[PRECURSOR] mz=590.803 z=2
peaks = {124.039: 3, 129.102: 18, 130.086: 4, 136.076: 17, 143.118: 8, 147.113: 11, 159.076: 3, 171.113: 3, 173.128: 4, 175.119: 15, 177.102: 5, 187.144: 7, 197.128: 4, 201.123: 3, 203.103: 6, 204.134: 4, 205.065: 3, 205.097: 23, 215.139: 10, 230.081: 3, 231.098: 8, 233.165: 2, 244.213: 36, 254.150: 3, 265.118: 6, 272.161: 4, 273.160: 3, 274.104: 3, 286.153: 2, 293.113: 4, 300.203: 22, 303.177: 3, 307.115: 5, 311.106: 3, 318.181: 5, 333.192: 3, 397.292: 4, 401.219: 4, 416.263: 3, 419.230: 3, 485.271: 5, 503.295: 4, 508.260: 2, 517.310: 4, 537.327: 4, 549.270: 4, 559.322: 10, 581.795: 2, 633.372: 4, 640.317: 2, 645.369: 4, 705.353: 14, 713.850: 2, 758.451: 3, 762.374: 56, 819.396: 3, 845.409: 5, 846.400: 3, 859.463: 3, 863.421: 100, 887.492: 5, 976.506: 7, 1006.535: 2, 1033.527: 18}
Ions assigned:
143.118: internal GI-CO
159.076: internal TG
171.113: internal GI
173.128: internal SL-CO
175.119: y1
177.102: a2
187.144: internal IT-CO
197.128: internal IT-H2O
201.123: internal SL
205.097: b2
215.139: internal IT
254.150: internal GIT-H2O
272.161: internal GIT
274.104: internal TGD
286.153: y2-NH3
303.177: y2
318.181: b3
401.219: b4-H2O
416.263: y3
419.230: b4
503.295: y4
508.260: y10-H2O^2+
581.795: precursor-H2O^2+
705.353: y6
762.374: y7
845.409: y8-H2O
846.400: y8-NH3
863.421: y8
976.506: y9
1033.527: y10
Matches:
  FGITGDSSLQR (prob. 0.99)
Backbone bonds with an ion: 9 of 10; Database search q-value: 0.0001; Protein match: Non-transporter ABC protein, putative (EHI_175440, C4M3B1); Location: 616-626; Species: Entamoeba histolytica; Neutral mass: 1179.591 Da

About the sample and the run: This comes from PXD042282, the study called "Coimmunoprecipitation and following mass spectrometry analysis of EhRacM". The origin of the sample is Entamoeba histolytica HM-1:IMSS. Sample conditions: strain: HM-1:IMSS; material: trophozoites; genotype: empty vector (pEhEx-HA mock); treatment: DSP crosslinking; medium: BIS medium; extract: anti-HA co-immunoprecipitation eluate. The protease used was trypsin. Run on Orbitrap Fusion Lumos.